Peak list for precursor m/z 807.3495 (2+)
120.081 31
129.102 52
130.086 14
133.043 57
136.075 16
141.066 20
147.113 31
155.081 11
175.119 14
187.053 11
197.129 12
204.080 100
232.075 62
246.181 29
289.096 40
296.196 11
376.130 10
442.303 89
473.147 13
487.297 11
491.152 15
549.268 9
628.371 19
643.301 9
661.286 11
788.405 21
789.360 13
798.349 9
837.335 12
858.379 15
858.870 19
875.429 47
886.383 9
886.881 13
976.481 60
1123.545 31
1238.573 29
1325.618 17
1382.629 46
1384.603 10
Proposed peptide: C(+57.02)AGSDFTSC(+57.02)GQ(+0.98)PVVK
Confidence: 98%
PTMs: carbamidomethylation on C1, carbamidomethylation on C9 and deamidation on Q11 | Elemental formula: C66H104N18O25S2 | Calculated monoisotopic mass: 1612.6861 Da | Mass error: -1.1 ppm | Bonds covered: 11 of 14 | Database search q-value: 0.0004 | Taxon: Dicentrarchus labrax | Measured neutral mass: 1612.684 Da | Residues whose order the peaks leave open: C1-A2, G10-Q11, P12-V13
Peaks accounted for: 204.080 a2 | 442.303 y4 | 232.075 b2 | 976.481 y9 | 133.043 a1 | 129.102 y1-H2O | 875.429 y8 | 1382.629 y13 | 289.096 b3 | 120.081 imm. F | 147.113 y1 | 1123.545 y10 | 246.181 y2 | 1238.573 y11 | 788.405 y7 | 628.371 y6 | 1325.618 y12 | 491.152 b5 | 130.086 y1-NH3 | 473.147 b5-H2O | 197.129 internal PV | 296.196 internal PVV | 376.130 b4 | 798.349 precursor-H2O^2

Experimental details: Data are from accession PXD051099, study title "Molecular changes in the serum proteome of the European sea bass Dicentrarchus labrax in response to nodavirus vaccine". Sampled organism(s): Dicentrarchus labrax. Experimental condition: material: blood serum. The proteins had been digested by trypsin. Recorded on Orbitrap Exploris 480.